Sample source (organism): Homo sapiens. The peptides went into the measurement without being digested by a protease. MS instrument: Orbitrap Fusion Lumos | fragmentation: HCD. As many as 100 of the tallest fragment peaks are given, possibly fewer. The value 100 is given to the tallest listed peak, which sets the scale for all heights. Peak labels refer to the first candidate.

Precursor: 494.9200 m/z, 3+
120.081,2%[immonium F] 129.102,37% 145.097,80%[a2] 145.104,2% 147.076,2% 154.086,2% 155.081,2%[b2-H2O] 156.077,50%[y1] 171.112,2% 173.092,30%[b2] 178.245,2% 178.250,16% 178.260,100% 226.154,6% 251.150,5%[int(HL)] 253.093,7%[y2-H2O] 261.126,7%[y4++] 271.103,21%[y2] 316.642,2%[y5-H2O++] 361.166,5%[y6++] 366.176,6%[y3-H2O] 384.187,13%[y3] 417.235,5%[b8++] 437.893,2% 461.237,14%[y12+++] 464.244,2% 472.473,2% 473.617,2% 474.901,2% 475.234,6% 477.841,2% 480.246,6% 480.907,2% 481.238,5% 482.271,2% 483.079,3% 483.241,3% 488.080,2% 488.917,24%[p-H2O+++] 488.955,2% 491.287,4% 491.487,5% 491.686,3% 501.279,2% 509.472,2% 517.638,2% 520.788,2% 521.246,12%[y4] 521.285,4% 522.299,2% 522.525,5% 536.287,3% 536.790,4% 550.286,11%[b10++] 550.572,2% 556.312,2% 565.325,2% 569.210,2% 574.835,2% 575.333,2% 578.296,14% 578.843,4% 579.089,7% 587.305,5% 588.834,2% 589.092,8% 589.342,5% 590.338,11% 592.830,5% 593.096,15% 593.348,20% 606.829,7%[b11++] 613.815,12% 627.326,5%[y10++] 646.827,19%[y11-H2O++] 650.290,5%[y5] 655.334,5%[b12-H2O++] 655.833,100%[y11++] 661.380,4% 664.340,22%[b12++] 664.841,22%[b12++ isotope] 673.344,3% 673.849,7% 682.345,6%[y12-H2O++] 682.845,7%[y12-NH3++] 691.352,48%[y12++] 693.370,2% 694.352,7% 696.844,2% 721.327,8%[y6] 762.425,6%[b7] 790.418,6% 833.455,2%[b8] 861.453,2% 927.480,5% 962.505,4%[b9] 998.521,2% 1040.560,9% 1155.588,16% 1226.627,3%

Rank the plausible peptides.
TAGFRTKAEHLDH
Confidence in the match: near certain, 99%